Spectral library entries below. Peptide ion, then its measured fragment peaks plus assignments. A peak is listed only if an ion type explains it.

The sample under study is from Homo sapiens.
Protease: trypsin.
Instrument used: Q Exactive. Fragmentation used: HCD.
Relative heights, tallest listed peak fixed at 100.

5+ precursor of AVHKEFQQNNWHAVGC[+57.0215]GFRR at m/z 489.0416
101.07 12 imm. Q
110.07 89 imm. H
120.08 49 imm. F
143.12 81 a2
159.09 29 imm. W
171.11 18 b2
175.12 20 y1
266.16 13 internal HK
308.17 9 b3
353.85 20 y9 3+
426.22 32 y7 2+
455.02 14 y18 5+
455.22 12 y18 5+ 13C
461.74 100 y8 2+
530.27 76 y9 2+
623.31 19 y10 2+
680.33 12 y11 2+
737.35 18 y12 2+
801.38 14 y13 2+
856.89 10 y14-NH3 2+
Estimated confidence: 0.99